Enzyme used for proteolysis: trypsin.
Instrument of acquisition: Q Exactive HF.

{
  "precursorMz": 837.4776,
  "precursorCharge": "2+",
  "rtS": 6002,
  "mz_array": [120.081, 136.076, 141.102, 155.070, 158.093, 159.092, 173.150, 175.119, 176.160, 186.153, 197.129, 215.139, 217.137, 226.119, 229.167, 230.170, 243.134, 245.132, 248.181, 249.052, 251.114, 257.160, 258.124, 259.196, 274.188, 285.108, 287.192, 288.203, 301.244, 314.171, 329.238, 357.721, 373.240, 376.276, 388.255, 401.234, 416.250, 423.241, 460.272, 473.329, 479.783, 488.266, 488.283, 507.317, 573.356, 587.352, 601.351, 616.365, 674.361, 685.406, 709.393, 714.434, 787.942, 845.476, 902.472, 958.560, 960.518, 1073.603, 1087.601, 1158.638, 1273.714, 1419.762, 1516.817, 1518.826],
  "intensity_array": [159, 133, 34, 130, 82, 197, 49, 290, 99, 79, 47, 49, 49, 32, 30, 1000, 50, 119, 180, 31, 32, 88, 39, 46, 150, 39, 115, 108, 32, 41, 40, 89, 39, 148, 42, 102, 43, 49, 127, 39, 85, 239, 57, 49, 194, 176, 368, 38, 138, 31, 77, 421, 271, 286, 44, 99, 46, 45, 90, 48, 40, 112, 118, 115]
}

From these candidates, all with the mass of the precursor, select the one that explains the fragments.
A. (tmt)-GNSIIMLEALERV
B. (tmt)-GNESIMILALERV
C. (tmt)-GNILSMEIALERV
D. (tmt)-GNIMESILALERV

(A)

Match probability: 99%
Assignments: 274.188 [y2], 587.352 [y5], 960.518 [y8], 1073.603 [y9], 1273.714 [y11], 287.192 [b1], 401.234 [b2], 488.266 [b3], 601.351 [b4], 714.434 [b5], 845.476 [b6], 958.560 [b7], 1087.601 [b8], 1158.638 [b9], 257.160 [y2-NH3], 259.196 [a1], 373.240 [a2], 460.272 [a3], 573.356 [a4], 314.171 [int. LEA], 230.170 [whole tag]